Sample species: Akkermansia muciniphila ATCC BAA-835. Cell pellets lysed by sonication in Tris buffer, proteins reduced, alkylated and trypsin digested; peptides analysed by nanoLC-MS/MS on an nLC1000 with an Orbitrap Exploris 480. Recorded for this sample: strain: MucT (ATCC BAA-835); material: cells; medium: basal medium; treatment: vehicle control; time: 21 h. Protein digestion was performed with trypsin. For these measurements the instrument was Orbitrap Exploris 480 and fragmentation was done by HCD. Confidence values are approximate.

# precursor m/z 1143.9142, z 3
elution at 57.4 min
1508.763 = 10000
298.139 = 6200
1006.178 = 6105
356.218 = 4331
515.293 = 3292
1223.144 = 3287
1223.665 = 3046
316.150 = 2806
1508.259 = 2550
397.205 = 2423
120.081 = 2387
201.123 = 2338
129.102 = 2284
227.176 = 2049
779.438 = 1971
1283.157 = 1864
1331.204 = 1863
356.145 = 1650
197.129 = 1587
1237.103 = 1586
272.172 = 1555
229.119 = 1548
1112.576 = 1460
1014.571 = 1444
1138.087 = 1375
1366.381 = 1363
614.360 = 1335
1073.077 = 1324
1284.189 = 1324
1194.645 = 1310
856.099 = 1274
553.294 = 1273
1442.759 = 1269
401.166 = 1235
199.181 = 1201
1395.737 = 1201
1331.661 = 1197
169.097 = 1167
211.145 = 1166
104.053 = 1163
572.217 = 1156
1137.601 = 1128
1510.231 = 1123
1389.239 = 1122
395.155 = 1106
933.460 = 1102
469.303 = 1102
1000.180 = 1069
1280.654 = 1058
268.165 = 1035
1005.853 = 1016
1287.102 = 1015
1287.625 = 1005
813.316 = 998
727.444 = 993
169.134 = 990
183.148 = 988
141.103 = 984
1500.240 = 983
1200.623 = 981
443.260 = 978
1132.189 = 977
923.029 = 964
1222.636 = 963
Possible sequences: {"DLSVPEETDGLEGEDAPIIRLVQQMLTDAFK": "60%", "another sequence or form": "40%"}
Assigned peaks: imm. M 104.053, imm. F 120.081, y(1)-H2O+ 129.102, a(2)+ 201.123, b(2)+ 229.119, b(3)-H2O+ 298.139, b(3)+ 316.150, internal PEE 356.145, b(4)-H2O+ 397.205, internal PEETD 572.217, y(19)++ 1073.077, y(20)++ 1137.601, y(22)++ 1222.636, y(27)++ 1508.259